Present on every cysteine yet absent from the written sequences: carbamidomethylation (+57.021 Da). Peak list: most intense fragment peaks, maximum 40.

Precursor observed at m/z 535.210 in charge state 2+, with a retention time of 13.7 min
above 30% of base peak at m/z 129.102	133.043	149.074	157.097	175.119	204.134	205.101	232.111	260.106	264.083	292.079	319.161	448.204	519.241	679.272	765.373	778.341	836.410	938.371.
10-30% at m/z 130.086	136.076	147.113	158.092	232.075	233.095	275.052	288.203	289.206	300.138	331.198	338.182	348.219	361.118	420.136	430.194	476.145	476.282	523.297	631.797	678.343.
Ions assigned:
y1: 147.113
y2: 204.134
y3: 319.161
y4: 448.204
y5: 519.241
y6: 679.272
y7: 778.341
y8: 938.371
b2: 292.079
y1-18: 129.102
y1-17: 130.086
y4-18: 430.194
a2: 264.083
int(CA): 232.075
int(CV-28): 232.111
int(CV): 260.106
int(CAE): 361.118
int(CVC): 420.136
int(CAED): 476.145
imm(C(cam)): 133.043
Best match: MCVCAEDGK
Confidence: confident
Elemental formula: C40H68N12O16S3; Calculated monoisotopic mass: 1068.4038 Da; Share of listed intensity explained: 57%; Protein match: Dedicator of cytokinesis protein 2 (DOCK2, Q92608)

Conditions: Taxon: Homo sapiens. Peptide fragmentation: HCD.